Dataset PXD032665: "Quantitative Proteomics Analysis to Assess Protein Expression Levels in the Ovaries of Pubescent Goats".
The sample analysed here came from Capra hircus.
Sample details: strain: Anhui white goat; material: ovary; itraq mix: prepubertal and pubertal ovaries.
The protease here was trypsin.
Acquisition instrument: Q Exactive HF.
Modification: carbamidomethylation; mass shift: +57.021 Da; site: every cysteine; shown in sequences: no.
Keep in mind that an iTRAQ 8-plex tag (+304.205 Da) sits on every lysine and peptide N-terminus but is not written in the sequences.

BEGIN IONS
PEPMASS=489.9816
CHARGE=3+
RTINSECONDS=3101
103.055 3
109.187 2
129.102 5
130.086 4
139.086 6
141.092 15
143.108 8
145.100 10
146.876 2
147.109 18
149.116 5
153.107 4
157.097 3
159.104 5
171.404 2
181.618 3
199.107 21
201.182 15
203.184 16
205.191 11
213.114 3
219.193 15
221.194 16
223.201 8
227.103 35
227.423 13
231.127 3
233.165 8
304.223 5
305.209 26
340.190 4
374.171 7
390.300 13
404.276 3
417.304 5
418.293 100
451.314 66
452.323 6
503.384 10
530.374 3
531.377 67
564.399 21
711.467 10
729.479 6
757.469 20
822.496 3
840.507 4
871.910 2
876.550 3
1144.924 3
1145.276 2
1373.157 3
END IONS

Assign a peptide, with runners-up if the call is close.
1. ILPEFIK | 99%

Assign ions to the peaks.
199.107 internal-PE-CO; 227.103 internal-PE; 305.209 whole tag; 374.171 internal-PEF; 390.300 a1+; 418.293 b1+; 451.314 y1+; 503.384 a2+; 531.377 b2+; 564.399 y2+; 711.467 y3+; 729.479 a4+; 757.469 b4+; 822.496 y4-H2O+; 840.507 y4+